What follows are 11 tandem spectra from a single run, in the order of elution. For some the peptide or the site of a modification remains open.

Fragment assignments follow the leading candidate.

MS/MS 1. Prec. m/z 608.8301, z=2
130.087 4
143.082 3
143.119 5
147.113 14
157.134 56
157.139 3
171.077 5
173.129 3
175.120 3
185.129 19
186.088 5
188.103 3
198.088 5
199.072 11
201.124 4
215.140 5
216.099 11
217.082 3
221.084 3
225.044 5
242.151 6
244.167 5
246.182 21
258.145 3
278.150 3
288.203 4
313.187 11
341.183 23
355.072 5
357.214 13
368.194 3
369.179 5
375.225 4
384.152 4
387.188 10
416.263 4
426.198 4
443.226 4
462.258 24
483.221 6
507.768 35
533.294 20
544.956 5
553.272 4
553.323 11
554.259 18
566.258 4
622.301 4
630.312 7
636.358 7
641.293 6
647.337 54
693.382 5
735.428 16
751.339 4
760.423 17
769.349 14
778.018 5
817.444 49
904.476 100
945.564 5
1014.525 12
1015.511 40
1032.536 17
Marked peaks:
904.48	y9
157.13	a2
647.34	y6
817.44	y8
1015.51	y10-NH3
507.77	y10-H2O++
462.26	y4
246.18	y2
533.29	y5
185.13	b2
1032.54	y10
760.42	y7
147.11	y1
357.21	y3-H2O
1014.53	y10-H2O
313.19	b3
216.10	QS internal
199.07	SE-H2O internal
387.19	ASEV internal
630.31	y6-NH3
242.15	LQ internal
198.09	QS-H2O internal
186.09	NA internal
130.09	y1-NH3
375.23	y3
258.15	SGI internal
217.08	SE internal
188.10	QS-CO internal
Assignment: ALQSGINASEVK
Reliability: confident
Theoretical neutral mass: 1215.6459 Da | Explained intensity: 72% | Bonds covered: 10 of 11

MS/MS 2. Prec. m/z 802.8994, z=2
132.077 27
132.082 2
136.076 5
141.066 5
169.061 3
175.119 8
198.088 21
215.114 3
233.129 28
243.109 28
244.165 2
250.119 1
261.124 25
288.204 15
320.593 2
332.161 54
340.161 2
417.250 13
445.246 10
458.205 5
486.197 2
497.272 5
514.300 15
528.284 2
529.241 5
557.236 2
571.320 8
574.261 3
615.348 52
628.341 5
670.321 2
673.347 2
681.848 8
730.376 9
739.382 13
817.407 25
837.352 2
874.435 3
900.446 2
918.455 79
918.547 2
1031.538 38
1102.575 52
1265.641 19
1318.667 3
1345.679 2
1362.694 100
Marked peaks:
1362.69	y12
918.46	y8
332.16	PYA internal
1102.58	y10
615.35	y5
1031.54	y9
233.13	PY-CO internal
243.11	b2
817.41	y7
261.12	PY internal
1265.64	y11
288.20	y2
514.30	y4
417.25	y3
445.25	PYAI internal
730.38	y6
681.85	y12++
175.12	y1
136.08	imm Y
497.27	y4-NH3
215.11	a2
574.26	b5
900.45	y8-H2O
1345.68	y12-NH3
557.24	b5-NH3
670.32	b6-NH3
486.20	b4-NH3
340.16	b3
Assignment: [+57.0215]-GQPYAITSDTPELR
Reliability: possible

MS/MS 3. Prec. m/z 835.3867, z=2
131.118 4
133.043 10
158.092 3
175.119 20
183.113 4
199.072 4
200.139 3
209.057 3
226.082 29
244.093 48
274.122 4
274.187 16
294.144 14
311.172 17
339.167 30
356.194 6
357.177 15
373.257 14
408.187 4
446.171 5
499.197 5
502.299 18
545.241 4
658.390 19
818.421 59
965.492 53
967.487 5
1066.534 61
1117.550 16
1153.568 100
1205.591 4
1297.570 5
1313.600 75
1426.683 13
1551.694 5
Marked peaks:
1153.57	y9
1313.60	y10
1066.53	y8
818.42	y6
965.49	y7
244.09	b2
339.17	b3-H2O
226.08	b2-H2O
175.12	y1
658.39	y5
502.30	y4
274.19	y2
357.18	b3
373.26	y3
1426.68	y11
133.04	imm C(cam)
499.20	b4-H2O
446.17	C[+57.0215]K[+27.9949]E internal
274.12	LC[+57.0215] internal
545.24	C[+57.0215]K[+27.9949]EV internal
158.09	y1-NH3
Assignment: ENLC[+57.0215]STFC[+57.0215]K[+27.9949]EVVR
Reliability: probable
Theoretical neutral mass: 1668.7600 Da | Explained intensity: 86% | Bonds covered: 11 of 12

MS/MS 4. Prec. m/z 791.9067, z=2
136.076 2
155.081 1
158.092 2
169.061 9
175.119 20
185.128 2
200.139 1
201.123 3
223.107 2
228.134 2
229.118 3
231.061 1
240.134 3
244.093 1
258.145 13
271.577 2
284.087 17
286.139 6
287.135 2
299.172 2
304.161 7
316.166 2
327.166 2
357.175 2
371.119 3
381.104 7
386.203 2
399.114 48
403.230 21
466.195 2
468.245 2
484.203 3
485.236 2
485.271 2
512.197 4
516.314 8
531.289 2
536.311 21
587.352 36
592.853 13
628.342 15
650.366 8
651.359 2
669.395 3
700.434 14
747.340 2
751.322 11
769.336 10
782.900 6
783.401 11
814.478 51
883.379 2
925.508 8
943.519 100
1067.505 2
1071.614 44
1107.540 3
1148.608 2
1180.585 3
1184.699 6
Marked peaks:
943.52	y8
814.48	y7
399.11	b4
1071.61	y9
587.35	y5
536.31	y9++
403.23	y3
175.12	y1
284.09	b3
700.43	y6
592.85	y10++
258.15	KE internal
783.40	precursor-NH3++
751.32	b7-H2O
769.34	b7
169.06	b2
925.51	y8-H2O
516.31	y4
650.37	y11++
304.16	y2
381.10	b4-H2O
782.90	precursor-H2O++
1184.70	y10
512.20	b5
1180.59	b11
201.12	DL-CO internal
229.12	DL internal
371.12	a4
484.20	a5
240.13	KE-H2O internal
386.20	y3-NH3
883.38	b8
1067.51	b10
287.14	y2-NH3
299.17	NIA internal
357.18	ENI internal
485.27	LKEN internal
185.13	IA internal
158.09	y1-NH3
228.13	NI internal
231.06	DD internal
244.09	EN internal
200.14	NI-CO internal
Assignment: AN[-17.0265]DDLKENIAIVER
Reliability: likely

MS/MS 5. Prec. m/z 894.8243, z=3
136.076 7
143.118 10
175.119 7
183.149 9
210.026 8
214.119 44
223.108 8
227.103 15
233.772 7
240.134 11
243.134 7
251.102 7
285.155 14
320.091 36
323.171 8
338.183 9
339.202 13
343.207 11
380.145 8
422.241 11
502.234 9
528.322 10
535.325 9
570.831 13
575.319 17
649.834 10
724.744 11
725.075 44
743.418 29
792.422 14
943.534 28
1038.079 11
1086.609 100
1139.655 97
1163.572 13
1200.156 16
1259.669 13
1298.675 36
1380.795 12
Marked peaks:
1086.61	y20++
1139.66	y11
214.12	b2
743.42	y7
943.53	y9
227.10	PE internal
285.16	b3
339.20	LQP internal
1380.80	y13
343.21	y3
1038.08	y19++
422.24	PPQV internal
528.32	y5
535.33	PPQVL internal
323.17	PPQ internal
243.13	EL internal
175.12	y1
Assignment: VNAPEPPQVLQELQPVTVQSGKPAR
Reliability: probable
Theoretical neutral mass: 2681.4501 Da | Explained intensity: 57% | Bonds covered: 11 of 24

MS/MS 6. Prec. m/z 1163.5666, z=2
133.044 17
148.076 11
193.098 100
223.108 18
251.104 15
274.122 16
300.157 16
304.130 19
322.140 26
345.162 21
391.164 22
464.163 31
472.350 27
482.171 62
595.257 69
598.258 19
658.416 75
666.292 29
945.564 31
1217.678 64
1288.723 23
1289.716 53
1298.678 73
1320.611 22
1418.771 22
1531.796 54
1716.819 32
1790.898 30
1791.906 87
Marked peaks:
193.10	a1
658.42	y6
595.26	b4
1217.68	y12
482.17	b3
1531.80	y15
945.56	y9
464.16	b3-H2O
666.29	b5
472.35	y4
322.14	b2
1288.72	y13
345.16	C[+57.0215]LA internal
304.13	b2-H2O
133.04	imm C(cam)
274.12	C[+57.0215]L internal
300.16	GEL internal
Assignment: [+57.0215]-YTC[+57.0215]LAENEAGSQTSVGELIVK
Reliability: likely

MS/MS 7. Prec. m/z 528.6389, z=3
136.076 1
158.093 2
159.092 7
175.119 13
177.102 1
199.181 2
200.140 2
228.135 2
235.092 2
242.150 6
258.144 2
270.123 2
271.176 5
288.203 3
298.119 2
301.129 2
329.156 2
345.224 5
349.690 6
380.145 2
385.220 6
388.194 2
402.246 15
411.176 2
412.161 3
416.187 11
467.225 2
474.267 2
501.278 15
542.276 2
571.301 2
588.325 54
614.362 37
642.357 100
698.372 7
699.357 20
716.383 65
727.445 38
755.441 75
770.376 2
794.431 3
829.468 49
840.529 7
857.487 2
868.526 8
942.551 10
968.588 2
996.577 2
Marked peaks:
642.36	b5
755.44	b6
716.38	y5
588.33	y4
829.47	y6
727.45	a6
614.36	a5
699.36	y5-NH3
402.25	y3
175.12	y1
416.19	b3
942.55	y7
868.53	b7
840.53	a7
159.09	imm W
242.15	IQ internal
385.22	y3-NH3
271.18	y2-NH3
288.20	y2
301.13	WN internal
542.28	IQWN internal
968.59	a8
996.58	b8
571.30	y4-NH3
388.19	a3
200.14	NI-CO internal
158.09	y1-NH3
228.14	NI internal
329.16	b2
Assignment: [+57.0215]-RDSLLIIQWNIR
Reliability: possible
Also possible: RD[+57.0215]SLLIIQWNIR (unlikely)
Too few site-determining ions to place the modification firmly.

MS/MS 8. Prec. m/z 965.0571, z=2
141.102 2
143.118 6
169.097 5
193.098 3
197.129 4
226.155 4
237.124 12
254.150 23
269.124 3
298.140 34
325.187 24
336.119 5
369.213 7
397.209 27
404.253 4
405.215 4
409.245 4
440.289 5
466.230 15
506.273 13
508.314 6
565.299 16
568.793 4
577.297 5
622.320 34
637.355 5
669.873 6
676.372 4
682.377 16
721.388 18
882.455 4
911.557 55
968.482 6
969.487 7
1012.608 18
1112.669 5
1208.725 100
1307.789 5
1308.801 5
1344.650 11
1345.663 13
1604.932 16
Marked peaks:
1208.73	y12
911.56	y9
622.32	b6
298.14	PAE internal
397.21	PAEV internal
325.19	b3
254.15	b2
1012.61	y10
721.39	b7
1604.93	y16
565.30	PAPAEV internal
466.23	PAPAE internal
508.31	PPTLV internal
1308.80	y13 M+1
1307.79	y13
169.10	PA internal
404.25	y4
226.16	a2
409.25	PPTL internal
197.13	VP internal
141.10	PA-CO internal
Assignment: [+57.0215]-VPAPAEVPVTPPTLVSGLK
Reliability: possible

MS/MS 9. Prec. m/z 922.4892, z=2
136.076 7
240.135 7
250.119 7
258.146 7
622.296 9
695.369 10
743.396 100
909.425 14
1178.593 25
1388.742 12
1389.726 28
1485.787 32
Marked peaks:
743.40	y12++
1485.79	y12
1178.59	y9
909.43	y7
1388.74	y11
622.30	y5
240.14	b3-H2O
258.15	b3
Assignment: VTGTPPIK[+27.9949]ITWFANDR
Reliability: possible

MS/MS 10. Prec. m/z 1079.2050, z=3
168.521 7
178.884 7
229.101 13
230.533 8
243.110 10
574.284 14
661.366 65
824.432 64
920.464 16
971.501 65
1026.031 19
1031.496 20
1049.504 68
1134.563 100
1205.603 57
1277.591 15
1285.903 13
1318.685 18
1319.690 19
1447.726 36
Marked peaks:
1134.56	y8
1049.50	b9
661.37	y5
971.50	y7
824.43	y6
1205.60	y9
1031.50	b9-H2O
1319.69	y10 M+1
1318.69	y10
920.46	b8
1277.59	b11
229.10	PM internal
243.11	NQ internal
Assignment: EGIHAQQK[+27.9949]EPMIGVNQELAYFYPELFR
Reliability: possible

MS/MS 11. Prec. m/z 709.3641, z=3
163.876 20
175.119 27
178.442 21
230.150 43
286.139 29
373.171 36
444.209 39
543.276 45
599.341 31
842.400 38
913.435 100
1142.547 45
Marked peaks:
913.44	y7
1142.55	y9
543.28	b5
230.15	a2
444.21	b4
373.17	b3
286.14	DAV internal
175.12	y1
Assignment: [+57.0215]-SLDAVITNLTQGEEYLFR
Reliability: possible

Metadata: The sample material stems from Mus musculus. Sample conditions: material: soleus muscle fiber sarcoplasm, laser-microdissected; extract: tryptic digest. The peptides come from proteins digested with trypsin. MS/MS acquired on Q Exactive.